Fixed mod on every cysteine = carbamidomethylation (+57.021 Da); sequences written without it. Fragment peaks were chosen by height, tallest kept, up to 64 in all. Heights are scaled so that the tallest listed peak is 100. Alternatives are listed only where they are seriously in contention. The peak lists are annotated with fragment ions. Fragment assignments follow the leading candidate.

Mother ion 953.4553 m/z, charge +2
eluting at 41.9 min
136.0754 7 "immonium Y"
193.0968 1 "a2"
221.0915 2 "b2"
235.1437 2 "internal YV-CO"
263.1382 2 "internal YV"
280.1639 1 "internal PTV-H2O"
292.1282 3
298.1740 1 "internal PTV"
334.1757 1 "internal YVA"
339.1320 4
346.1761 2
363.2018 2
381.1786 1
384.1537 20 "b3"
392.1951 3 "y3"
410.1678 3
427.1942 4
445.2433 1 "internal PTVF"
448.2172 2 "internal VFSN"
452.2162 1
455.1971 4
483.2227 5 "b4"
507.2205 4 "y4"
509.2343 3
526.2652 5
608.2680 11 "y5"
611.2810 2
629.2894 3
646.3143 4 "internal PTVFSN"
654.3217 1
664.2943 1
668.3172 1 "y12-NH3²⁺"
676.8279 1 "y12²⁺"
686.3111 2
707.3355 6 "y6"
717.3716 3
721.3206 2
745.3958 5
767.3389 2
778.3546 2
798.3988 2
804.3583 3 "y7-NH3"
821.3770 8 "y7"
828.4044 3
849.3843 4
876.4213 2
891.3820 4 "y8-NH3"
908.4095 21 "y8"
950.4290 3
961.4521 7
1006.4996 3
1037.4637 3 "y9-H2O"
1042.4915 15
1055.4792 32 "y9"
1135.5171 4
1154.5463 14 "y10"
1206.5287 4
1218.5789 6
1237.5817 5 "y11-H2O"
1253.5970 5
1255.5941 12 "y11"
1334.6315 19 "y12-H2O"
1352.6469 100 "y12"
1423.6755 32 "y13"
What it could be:
- GYYVAPTVFSNVTDNMK - 99%
Mods: none; Elemental formula: C86H128N20O27S; Cleavages seen: 13 of 16; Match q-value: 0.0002; Protein match: Aldehyde dehydrogenase domain-containing protein (PPAR00522_LOCUS17301, A0A7S0VE95); Order not fixed by the main ion series: G1-Y2, N15-K17

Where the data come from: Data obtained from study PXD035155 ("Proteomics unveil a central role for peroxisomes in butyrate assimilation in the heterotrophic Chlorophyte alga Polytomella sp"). Organism of origin: Polytomella sp. SAG 198.80. Digestion enzyme: trypsin. What were the spectra measured on? Q Exactive HF.